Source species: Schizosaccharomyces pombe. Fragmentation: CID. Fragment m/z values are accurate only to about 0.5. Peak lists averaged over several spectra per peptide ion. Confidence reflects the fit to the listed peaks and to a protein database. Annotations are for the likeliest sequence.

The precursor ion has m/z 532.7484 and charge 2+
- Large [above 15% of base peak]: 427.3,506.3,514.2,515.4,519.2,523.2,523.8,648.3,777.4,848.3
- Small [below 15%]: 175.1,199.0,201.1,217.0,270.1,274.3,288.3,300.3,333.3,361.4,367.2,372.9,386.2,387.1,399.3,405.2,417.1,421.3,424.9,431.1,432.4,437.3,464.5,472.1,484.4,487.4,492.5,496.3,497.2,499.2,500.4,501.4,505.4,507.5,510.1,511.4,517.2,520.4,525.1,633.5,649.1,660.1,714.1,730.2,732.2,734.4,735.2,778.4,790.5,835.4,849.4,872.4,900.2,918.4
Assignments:
333.3 y2
432.4 y3
519.2 y4
648.3 y5
777.4 y6
848.3 y7
217.0 b2
288.3 b3
417.1 b4
732.2 b7
918.4 b8
501.4 y4-H2O
199.0 b2-H2O
270.1 b3-H2O
900.2 b8-H2O
523.8 p-H2O++
778.4 y6 iso1
849.4 y7 iso1
Match: DTAEESVWK
Reliability: 0.99
Formula: C46H69N11O18; Matched intensity: 42%; Organism: Schizosaccharomyces pombe; Residues whose order the peaks leave open: D1-T2